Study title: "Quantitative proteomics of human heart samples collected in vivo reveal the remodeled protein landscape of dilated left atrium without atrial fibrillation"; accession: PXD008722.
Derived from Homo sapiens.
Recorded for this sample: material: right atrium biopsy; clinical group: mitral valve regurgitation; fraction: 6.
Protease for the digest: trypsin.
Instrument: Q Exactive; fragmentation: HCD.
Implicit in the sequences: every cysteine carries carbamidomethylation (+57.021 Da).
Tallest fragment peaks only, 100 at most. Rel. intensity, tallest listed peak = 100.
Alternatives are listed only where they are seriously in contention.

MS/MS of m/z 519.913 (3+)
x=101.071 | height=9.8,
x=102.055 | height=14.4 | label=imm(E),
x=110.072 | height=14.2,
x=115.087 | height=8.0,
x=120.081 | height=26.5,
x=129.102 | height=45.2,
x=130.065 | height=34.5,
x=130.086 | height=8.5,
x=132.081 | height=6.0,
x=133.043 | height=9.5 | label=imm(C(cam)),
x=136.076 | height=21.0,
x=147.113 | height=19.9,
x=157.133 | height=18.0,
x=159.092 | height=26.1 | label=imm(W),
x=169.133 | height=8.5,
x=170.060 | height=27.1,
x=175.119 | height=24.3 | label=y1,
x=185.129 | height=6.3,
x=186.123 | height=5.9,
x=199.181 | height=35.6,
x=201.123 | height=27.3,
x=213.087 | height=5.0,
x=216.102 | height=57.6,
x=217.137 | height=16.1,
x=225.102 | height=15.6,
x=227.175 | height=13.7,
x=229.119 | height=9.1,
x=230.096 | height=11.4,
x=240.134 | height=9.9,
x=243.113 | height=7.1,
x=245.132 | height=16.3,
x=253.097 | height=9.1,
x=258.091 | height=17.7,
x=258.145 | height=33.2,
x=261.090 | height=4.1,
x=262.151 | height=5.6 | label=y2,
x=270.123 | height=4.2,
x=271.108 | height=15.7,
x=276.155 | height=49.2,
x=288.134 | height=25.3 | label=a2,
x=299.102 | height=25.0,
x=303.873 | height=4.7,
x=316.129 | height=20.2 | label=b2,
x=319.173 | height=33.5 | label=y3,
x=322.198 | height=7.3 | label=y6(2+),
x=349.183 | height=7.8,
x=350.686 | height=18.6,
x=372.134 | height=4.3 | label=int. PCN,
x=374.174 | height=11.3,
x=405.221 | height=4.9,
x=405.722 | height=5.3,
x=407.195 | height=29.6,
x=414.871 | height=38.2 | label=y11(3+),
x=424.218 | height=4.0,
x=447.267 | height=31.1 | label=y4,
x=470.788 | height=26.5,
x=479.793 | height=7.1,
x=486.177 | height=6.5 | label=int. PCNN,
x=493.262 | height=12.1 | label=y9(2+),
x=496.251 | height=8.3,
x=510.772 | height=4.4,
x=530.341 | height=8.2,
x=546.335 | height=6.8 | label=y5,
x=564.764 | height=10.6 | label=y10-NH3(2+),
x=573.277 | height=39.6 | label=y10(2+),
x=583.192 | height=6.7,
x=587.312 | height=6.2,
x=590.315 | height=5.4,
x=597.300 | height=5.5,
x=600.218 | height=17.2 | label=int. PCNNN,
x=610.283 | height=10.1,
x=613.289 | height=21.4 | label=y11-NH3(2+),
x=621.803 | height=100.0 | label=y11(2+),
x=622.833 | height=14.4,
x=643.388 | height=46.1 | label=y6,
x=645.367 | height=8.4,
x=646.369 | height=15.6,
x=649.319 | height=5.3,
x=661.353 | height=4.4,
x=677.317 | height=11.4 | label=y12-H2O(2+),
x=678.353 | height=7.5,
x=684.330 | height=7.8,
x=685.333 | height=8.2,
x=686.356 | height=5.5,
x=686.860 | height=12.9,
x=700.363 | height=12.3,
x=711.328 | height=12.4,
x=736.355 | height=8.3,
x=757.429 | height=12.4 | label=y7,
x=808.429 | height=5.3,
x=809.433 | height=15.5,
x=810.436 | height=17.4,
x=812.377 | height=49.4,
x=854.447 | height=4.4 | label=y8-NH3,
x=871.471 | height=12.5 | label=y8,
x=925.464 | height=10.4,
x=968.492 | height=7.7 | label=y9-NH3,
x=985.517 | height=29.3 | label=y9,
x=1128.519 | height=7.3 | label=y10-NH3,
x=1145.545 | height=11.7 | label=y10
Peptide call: WEPCNNNPVKGSR (confidence 0.99)
Calculated mass: 1556.7154 Da | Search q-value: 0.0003 | Protein match: Myomesin-1 (MYOM1, P52179) | Protein positions: 783-795 | Measured neutral mass: 1556.717 Da | Order not fixed by the main ion series: W1-E2
Likely interfering peptide: EKDIQEESTFSSR, charge 3, m/z 519.25; its peaks: b2 = 258.145, y3 = 349.183, y4 = 496.251, y5 = 597.300, y6 = 684.330